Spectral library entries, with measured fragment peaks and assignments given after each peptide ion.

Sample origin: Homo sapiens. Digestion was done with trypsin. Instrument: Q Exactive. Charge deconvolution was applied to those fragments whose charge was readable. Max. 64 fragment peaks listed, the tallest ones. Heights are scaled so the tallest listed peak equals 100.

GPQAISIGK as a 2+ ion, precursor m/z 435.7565
1. 69.070: 2
2. 70.066: 20 = immonium P
3. 70.978: 6
4. 72.081: 35
5. 74.061: 16
6. 84.045: 2 = immonium Q-NH3
7. 84.077: 2
8. 84.081: 41 = immonium K-NH3
9. 86.097: 58 = immonium L/I
10. 87.056: 2
11. 92.017: 2
12. 96.811: 2
13. 98.984: 2
14. 101.108: 2 = immonium K
15. 104.053: 11
16. 105.066: 10
17. 110.071: 3
18. 115.021: 3
19. 117.036: 2
20. 120.081: 6
21. 129.102: 45 = y_1-H2O
22. 130.086: 18 = y_1-NH3
23. 133.043: 2
24. 141.102: 2
25. 143.118: 6
26. 147.113: 26 = y_1
27. 155.081: 17 = b_2
28. 155.117: 2
29. 157.083: 38
30. 159.803: 2
31. 160.043: 3
32. 169.097: 2
33. 171.113: 8
34. 173.128: 2
35. 175.118: 2
36. 178.053: 40
37. 183.076: 6
38. 183.113: 100
39. 186.124: 11 = y_2-H2O
40. 204.134: 53 = y_2
41. 207.113: 2
42. 208.046: 21
43. 226.154: 6
44. 254.149: 14
45. 265.084: 5
46. 277.159: 3
47. 285.155: 3
48. 301.141: 6
49. 311.188: 3
50. 318.183: 2
51. 325.223: 6
52. 353.218: 6
53. 354.175: 10 = b_4
54. 372.187: 8
55. 467.259: 2 = b_5
56. 518.293: 6
57. 554.293: 19 = b_6
58. 602.297: 3
59. 617.357: 2
60. 649.368: 2 = b_7-H2O
61. 667.372: 2 = b_7
62. 688.394: 8
63. 698.382: 6
64. 771.435: 10
How sure: 0.98

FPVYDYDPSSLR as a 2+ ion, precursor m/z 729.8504
1. 157.097: 32 = internal PS-CO
2. 158.092: 5 = y_1-NH3
3. 159.091: 6
4. 159.604: 5
5. 169.133: 42 = internal PV-CO
6. 171.113: 7
7. 175.119: 9 = y_1
8. 183.149: 7
9. 185.092: 32 = internal PS
10. 193.763: 4
11. 197.128: 24 = internal PV
12. 201.123: 6 = internal SL
13. 211.144: 5
14. 217.133: 25 = a_2
15. 245.128: 40 = b_2
16. 266.150: 7
17. 277.385: 4
18. 284.163: 4
19. 285.156: 7
20. 341.183: 17
21. 344.196: 9 = b_3
22. 360.193: 6 = internal PVY
23. 412.257: 6
24. 452.958: 4
25. 471.694: 5
26. 475.219: 5 = internal PVYD
27. 517.439: 4
28. 542.293: 5 = y_5-NH3
29. 559.320: 100 = y_5
30. 638.398: 5
31. 656.312: 6 = y_11 2+
32. 674.353: 7 = y_6
33. 837.407: 9 = y_7
34. 866.405: 9
35. 875.447: 6
36. 952.440: 24 = y_8
37. 1115.505: 51 = y_9
38. 1214.563: 9 = y_10
39. 1337.652: 5
40. 1408.533: 5
41. 1418.698: 5
42. 1556.718: 5
43. 1929.143: 5
How sure: 0.99

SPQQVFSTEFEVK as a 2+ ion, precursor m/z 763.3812
1. 110.071: 45
2. 115.087: 6
3. 120.081: 42 = immonium F
4. 129.066: 8
5. 129.102: 34 = y_1-H2O
6. 130.086: 22 = y_1-NH3
7. 136.075: 21
8. 146.092: 6
9. 147.113: 32 = y_1
10. 155.070: 32
11. 155.093: 19
12. 157.097: 62 = a_2
13. 159.879: 6
14. 171.075: 6
15. 185.091: 39 = b_2
16. 202.083: 8
17. 226.118: 40 = internal PQ
18. 228.134: 5 = internal QV
19. 239.113: 6
20. 240.098: 24
21. 244.166: 15
22. 246.180: 41 = y_2
23. 249.099: 12
24. 257.124: 19 = internal QQ
25. 266.126: 31
26. 277.115: 12 = internal EF
27. 295.140: 20 = b_3-H2O
28. 311.172: 5
29. 313.150: 26 = b_3
30. 330.176: 21
31. 339.166: 17
32. 354.177: 30 = internal PQQ
33. 357.213: 6 = y_3-H2O
34. 361.197: 17
35. 375.222: 7 = y_3
36. 379.209: 7
37. 413.215: 5 = a_4
38. 429.209: 16
39. 441.207: 49 = b_4
40. 505.236: 6
41. 512.278: 7 = a_5
42. 522.285: 22 = y_4
43. 540.277: 30 = b_5
44. 542.272: 5
45. 594.248: 5
46. 639.550: 6
47. 651.333: 5 = y_5
48. 655.358: 7
49. 662.330: 15 = y_11-H2O 2+
50. 711.352: 5 = y_12-NH3 2+
51. 720.350: 7
52. 741.300: 5
53. 752.380: 9 = y_6
54. 793.364: 5
55. 839.405: 55 = y_7
56. 986.478: 100 = y_8
57. 1000.463: 6
58. 1085.547: 46 = y_9
59. 1196.590: 8 = y_10-NH3
60. 1197.578: 6
61. 1213.590: 21
62. 1295.906: 5
63. 1324.608: 8
64. 1543.710: 5
How sure: 0.99